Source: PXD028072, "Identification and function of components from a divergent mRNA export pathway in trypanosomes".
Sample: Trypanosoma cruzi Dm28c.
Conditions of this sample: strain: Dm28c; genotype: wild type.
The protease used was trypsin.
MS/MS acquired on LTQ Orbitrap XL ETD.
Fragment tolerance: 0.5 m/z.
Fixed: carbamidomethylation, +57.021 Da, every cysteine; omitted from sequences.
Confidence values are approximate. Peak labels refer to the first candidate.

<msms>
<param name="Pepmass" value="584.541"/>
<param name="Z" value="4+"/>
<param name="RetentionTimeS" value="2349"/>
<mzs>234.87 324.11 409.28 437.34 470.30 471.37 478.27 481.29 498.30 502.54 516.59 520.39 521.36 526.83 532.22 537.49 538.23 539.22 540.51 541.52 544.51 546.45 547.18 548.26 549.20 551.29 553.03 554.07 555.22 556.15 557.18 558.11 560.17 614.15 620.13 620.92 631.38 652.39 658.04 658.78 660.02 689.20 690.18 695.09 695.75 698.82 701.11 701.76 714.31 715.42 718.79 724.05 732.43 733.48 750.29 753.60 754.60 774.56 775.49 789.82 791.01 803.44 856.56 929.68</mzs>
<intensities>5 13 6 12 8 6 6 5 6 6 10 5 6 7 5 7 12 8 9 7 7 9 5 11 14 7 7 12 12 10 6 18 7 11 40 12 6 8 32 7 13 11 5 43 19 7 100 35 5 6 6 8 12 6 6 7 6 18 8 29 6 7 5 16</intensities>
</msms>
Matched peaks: 701.11 [y19(3+)]; 620.13 [y17(3+)]; 658.04 [y18(3+)]; 774.56 [y14(2+)]; 929.68 [y17(2+)]; 660.02 [y12(2+)]; 538.23 [y10(2+)]; 732.43 [y6]; 689.20 [b6]; 516.59 [y4 or y14(3+)]; 724.05 [y13(2+)]; 803.44 [y7]; 498.30 [y4-H2O]; 478.27 [b4]; 733.48 [y6 isotope]; 690.18 [b6 isotope]; 856.56 [y8-H2O]
Rank 1: SM(+15.99)ENPNVTKDELSAATDKLQK (99%)
Modifications: oxidation on M2; Calculated monoisotopic mass: 2334.1373 Da; Share of listed intensity explained: 40%; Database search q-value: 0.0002; Measured neutral mass: 2334.135 Da; Order not shown by the fragments: S1-M2, P5-N6, D10-E11, L12-A14, T16-K21